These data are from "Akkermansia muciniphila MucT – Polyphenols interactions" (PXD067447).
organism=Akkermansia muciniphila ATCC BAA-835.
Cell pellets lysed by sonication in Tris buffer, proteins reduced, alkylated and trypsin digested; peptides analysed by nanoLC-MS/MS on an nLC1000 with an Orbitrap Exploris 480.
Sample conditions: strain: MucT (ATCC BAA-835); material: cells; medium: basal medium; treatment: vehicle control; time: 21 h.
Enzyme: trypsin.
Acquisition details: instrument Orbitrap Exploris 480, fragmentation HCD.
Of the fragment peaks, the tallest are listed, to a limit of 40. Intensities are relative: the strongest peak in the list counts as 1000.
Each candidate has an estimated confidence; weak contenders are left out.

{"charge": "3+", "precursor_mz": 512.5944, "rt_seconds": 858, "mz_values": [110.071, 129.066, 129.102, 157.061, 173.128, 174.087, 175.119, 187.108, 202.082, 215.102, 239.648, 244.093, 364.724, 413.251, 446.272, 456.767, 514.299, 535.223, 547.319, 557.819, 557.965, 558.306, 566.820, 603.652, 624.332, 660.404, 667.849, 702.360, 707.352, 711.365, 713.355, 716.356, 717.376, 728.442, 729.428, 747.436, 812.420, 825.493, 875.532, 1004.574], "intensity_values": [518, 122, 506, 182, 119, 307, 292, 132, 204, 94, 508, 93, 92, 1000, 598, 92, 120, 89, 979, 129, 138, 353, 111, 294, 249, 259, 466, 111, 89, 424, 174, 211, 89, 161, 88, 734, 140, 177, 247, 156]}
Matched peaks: {"y1": 175.119, "y4": 446.272, "y5": 547.319, "y6": 660.404, "y7": 747.436, "y8": 875.532, "y9": 1004.574, "y10^2+": 566.820, "y11^2+": 624.332, "y12^2+": 667.849, "y13^2+": 711.365, "b2": 202.082, "y7-H2O": 729.428, "y10-H2O^2+": 557.819, "y10-NH3^2+": 558.306, "y13-H2O^2+": 702.360, "a2": 174.087, "internal-DQ": 244.093}
Top candidate: NSSDQEKSLTGTLR (confidence 99%)
Monoisotopic mass: 1534.7587 Da; Mass error: +1.7 ppm; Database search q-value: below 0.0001; Observed mass: 1534.761 Da